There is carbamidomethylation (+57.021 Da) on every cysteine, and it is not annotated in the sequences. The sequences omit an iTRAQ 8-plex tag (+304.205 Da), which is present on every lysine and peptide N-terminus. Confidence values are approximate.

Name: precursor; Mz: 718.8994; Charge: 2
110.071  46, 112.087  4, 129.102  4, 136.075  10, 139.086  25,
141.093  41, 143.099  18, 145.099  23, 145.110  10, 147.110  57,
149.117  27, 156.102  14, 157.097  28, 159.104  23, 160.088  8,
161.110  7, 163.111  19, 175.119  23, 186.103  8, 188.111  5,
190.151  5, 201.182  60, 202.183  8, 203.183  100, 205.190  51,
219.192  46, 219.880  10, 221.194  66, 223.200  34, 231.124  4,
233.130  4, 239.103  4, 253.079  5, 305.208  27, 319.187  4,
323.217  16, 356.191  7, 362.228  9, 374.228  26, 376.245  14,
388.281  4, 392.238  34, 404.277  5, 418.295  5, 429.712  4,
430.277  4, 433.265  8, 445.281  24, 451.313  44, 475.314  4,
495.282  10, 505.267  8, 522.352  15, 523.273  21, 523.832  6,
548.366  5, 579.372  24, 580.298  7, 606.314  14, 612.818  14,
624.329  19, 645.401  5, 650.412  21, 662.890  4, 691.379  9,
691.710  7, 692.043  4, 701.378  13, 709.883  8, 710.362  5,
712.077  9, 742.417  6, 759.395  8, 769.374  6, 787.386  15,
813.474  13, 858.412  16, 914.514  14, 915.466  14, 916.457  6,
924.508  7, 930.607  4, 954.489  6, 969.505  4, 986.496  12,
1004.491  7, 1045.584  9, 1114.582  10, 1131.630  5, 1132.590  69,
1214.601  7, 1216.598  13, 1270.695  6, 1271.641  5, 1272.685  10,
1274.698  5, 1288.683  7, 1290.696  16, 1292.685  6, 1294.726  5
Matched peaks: 451.31 -> y1; 522.35 -> y2; 579.37 -> y3; 650.41 -> y4; 813.47 -> y5; 914.51 -> y6; 1045.58 -> y7; 392.24 -> b1; 523.27 -> b2; 624.33 -> b3; 787.39 -> b4; 858.41 -> b5; 915.47 -> b6; 986.50 -> b7; 505.27 -> b2-H2O; 606.31 -> b3-H2O; 769.37 -> b4-H2O; 495.28 -> a2; 759.40 -> a4; 709.88 -> parent-H2O^2+; 136.08 -> Y immonium; 305.21 -> whole tag
Call: SMTYAGAK
Confidence: 0.99
Mods: only the fixed ones | Elemental formula: C49[13C]14H105N15[15N]2O18S | Precursor error: -7.8 ppm | Matched intensity: 23% | Cleavages seen: 7 of 7 | Observed mass: 1435.784 Da | Peptide ends: one end was not made by the enzyme

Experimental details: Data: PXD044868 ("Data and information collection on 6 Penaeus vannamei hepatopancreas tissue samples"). The sample was taken from Penaeus vannamei. Conditions of this sample: material: hepatopancreas; treatment: white spot syndrome virus infection; time: 12 h post infection. Enzyme: trypsin. MS instrument: Q Exactive HF.